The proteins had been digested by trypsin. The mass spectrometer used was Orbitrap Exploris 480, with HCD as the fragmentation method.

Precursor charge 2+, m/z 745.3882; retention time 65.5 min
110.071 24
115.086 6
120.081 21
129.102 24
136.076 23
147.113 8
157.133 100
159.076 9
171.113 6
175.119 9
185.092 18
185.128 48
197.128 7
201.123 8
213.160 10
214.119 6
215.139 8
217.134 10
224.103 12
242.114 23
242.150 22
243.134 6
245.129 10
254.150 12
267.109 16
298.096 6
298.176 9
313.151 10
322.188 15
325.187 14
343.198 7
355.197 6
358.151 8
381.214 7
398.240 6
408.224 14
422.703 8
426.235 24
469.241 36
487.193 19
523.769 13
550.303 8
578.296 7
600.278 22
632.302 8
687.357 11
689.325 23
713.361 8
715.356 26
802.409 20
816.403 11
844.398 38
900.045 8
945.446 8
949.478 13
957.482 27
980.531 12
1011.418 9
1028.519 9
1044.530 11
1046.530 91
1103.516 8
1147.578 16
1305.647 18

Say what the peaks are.
469.241 is y4; 632.302 is y5; 689.325 is y6; 802.409 is y7; 949.478 is y8; 1046.530 is y9; 523.769 is y9^2+; 1147.578 is y10; 1305.647 is y12; 185.128 is b2; 242.150 is b3; 343.198 is b4; 1028.519 is y9-H2O; 325.187 is b4-H2O; 426.235 is b5-H2O; 157.133 is a2; 159.076 is int GT; 171.113 is int LG; 215.139 is int EL-CO; 217.134 is int PF-CO; 243.134 is int EL; 245.129 is int PF; 267.109 is int HE; 358.151 is int GYH; 487.193 is int GYHE; 578.296 is int PFLGY; 715.356 is int PFLGYH; 110.071 is H immonium; 120.081 is F immonium; 136.076 is Y immonium

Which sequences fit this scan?
ALGTTPFLGYHELA [high]